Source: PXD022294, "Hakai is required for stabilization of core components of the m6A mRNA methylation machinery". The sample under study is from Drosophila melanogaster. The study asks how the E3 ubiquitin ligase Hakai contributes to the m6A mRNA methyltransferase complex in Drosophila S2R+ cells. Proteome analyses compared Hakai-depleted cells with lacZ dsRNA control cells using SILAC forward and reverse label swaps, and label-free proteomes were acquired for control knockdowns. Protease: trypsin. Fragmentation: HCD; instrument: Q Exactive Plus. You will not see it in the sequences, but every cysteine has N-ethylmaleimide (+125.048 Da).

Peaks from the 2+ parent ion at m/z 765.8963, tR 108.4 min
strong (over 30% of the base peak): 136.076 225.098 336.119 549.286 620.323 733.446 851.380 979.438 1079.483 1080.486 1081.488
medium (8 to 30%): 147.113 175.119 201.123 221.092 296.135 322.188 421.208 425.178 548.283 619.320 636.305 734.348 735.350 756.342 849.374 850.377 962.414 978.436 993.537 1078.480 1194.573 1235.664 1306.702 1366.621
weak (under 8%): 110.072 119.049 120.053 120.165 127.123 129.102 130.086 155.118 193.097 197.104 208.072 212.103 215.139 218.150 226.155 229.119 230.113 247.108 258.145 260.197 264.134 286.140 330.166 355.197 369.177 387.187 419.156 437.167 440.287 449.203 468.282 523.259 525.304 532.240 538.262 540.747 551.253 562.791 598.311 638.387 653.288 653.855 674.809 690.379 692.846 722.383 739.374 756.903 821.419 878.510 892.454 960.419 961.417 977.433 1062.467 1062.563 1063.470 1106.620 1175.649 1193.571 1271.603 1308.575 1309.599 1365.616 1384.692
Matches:
1. SHAEIDFSRVEIK [0.99]
Elemental formula: C67H107N19O22; Monoisotopic mass: 1529.7838 Da; Error: -3.8 ppm; Share of listed intensity explained: 16%; Bond coverage: 8 of 12
Peaks accounted for: Imm-H 110.072, y1-H2O 129.102, y1-NH3 130.086, y1 147.113, a2 197.104, b2 225.098, y2 260.197, b3 296.135, b4 425.178, b5 538.262, b11^2 636.305, b6 653.288, y11^2 653.855, b12^2 692.846, y12^2 722.383, y7 878.510, y8 993.537, y9 1106.620, y10 1235.664, b11 1271.603, y11 1306.702, b12 1384.692